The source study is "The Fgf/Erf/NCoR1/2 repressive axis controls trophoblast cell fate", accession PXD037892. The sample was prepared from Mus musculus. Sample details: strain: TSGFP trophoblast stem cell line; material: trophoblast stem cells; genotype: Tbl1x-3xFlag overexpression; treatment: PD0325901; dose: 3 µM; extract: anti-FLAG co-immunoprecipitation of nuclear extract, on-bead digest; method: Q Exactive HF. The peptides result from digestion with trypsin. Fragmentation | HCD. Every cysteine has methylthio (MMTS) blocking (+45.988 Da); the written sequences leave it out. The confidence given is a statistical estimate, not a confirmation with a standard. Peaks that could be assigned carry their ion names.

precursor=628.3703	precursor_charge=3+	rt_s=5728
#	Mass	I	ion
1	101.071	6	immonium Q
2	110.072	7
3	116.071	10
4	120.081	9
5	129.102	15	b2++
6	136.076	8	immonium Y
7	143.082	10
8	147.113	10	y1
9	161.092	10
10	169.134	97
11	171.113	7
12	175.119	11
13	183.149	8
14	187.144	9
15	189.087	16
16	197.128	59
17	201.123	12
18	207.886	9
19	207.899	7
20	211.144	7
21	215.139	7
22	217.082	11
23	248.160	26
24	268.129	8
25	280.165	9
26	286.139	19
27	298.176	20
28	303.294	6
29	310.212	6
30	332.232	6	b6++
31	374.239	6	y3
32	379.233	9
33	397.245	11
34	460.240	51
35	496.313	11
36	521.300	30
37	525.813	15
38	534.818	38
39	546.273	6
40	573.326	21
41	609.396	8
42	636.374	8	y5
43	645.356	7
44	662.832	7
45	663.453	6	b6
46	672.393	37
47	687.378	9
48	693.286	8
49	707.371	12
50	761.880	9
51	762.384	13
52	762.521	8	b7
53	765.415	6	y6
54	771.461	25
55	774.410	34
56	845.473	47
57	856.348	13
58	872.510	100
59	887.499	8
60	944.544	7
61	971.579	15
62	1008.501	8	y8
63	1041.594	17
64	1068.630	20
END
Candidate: KKPVPLVLDQEYVNLK - fairly confident, 90%
Formula: C88H147N21O24
Precursor error: -2.0 ppm
Bond coverage: 8 of 15
Neutral mass: 1882.089 Da
Likely co-fragmented peptide: STPVTVVLPDTK, charge 2, m/z 628.86; its peaks: b2 189.087, y2 248.160, b3 286.139, y4 460.240, y5 573.326, y6 672.393, y7 771.461, y8 872.510, y9 971.579, y10 1068.630